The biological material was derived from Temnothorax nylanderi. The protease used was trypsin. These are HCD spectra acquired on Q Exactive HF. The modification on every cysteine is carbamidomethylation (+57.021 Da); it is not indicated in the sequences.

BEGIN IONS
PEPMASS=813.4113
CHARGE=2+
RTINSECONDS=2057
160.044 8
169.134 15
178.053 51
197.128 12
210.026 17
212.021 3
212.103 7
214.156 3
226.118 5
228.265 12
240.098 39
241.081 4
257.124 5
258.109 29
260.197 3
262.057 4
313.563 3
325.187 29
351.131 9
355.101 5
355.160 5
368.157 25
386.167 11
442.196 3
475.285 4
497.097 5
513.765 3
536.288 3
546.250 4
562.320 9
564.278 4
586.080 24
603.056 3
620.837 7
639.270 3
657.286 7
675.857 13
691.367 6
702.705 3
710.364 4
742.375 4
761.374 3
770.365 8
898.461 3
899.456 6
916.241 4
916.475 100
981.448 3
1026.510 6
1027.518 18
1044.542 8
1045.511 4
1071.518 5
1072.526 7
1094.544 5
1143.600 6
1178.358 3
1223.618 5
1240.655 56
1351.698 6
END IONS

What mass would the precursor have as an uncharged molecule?
Multiplying (m/z − 1.00728) by 2 gives a neutral mass of 1624.808 Da.

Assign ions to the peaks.
y2 (260.197), y4 (475.285), y5 (562.320), y6 (691.367), y8 (916.475), y9 (1044.542), y10 (1143.600), y11 (1240.655), y11++ (620.837), b2 (258.109), b3 (386.167), y8-H2O (898.461), y8-NH3 (899.456), y9-H2O++ (513.765), y11-NH3 (1223.618), y12-NH3 (1351.698), y12-H2O++ (675.857), b2-H2O (240.098), b2-NH3 (241.081), b3-H2O (368.157), b5-H2O (564.278), internal-PV-CO (169.134), internal-PV (197.128), internal-QP (226.118), internal-QQ (257.124), internal-QPV (325.187), internal-PQE (355.160), internal-PQES (442.196), internal-PQESSQ (657.286)

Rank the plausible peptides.
EQQPVQPQESSQIK
Probability correct: 0.99

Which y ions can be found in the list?
y2, y4, y5, y6, y8, y9, y10 and y11.